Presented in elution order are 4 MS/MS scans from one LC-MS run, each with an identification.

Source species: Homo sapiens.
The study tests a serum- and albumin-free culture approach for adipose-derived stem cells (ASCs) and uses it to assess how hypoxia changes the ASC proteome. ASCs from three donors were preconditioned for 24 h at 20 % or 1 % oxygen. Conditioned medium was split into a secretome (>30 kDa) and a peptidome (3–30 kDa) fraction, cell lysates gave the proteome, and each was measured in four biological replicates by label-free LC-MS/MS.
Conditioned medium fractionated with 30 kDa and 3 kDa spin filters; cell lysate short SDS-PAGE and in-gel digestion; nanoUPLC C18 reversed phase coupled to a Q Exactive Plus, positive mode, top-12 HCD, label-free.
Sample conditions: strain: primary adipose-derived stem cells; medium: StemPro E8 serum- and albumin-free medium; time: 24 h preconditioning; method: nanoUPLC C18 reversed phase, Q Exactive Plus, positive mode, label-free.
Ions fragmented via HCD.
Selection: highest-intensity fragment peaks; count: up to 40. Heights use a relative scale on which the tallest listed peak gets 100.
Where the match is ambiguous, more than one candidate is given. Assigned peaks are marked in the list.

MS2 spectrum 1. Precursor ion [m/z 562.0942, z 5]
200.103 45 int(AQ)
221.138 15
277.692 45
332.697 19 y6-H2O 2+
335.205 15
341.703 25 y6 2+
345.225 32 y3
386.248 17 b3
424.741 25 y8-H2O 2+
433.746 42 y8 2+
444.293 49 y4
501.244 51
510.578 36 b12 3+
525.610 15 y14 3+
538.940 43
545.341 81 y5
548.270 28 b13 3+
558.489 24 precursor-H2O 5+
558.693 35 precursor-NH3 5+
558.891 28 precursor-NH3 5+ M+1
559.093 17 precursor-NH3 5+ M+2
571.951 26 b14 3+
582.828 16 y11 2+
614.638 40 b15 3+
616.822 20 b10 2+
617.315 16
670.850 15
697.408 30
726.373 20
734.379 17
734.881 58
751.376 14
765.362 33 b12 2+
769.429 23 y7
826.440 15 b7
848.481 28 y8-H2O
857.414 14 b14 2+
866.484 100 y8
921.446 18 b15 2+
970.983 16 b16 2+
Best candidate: TRKPVDEYKDC[+57.0215]HLAQVPSHTVVAR
Confidence: 99%
Formula: C121H196N38O37S

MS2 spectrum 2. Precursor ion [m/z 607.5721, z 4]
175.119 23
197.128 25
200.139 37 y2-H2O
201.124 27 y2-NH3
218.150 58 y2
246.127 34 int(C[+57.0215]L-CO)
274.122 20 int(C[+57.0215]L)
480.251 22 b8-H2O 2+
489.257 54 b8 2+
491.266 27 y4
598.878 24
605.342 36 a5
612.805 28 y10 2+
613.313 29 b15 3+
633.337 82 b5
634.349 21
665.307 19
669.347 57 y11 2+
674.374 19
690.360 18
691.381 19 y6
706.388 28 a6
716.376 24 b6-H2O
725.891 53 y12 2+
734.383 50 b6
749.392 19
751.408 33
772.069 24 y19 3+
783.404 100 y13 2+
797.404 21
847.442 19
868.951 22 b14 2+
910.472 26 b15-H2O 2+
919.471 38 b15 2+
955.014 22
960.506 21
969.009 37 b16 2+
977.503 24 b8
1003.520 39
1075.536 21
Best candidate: LFRSETKDLLFRDDTVC[+57.0215]LAK
Confidence: 99%
Formula: C107H175N29O33S

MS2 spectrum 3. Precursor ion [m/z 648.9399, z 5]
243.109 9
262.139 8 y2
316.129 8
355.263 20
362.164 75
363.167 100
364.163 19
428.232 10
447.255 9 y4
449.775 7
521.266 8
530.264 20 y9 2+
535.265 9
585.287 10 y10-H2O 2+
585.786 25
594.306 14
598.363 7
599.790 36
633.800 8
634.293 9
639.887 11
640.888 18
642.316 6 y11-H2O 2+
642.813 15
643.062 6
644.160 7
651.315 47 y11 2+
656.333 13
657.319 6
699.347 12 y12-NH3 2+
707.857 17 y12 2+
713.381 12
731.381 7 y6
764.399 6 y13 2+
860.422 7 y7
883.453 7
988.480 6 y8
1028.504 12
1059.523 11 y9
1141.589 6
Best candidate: [+42.0106]-VVARSMGGKEDLIWELLNQAQEHFGKDK
Confidence: 90%
Formula: C143H226N40O44S

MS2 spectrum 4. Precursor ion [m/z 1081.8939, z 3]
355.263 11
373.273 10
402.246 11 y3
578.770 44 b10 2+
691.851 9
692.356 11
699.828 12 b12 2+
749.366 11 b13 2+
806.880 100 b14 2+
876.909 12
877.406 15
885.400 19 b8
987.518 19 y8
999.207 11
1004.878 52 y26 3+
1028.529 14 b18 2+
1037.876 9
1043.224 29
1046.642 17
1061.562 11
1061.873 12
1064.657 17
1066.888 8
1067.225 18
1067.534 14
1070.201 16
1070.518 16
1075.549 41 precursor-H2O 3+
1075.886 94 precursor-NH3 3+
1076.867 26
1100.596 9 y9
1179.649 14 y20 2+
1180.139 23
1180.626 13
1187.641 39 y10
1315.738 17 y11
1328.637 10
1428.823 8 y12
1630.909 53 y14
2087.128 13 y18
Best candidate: DDANVVRDRDLEVDTTLKSLSQQIENIR with an M+1 precursor
Confidence: 90%
Formula: C134H228N42O51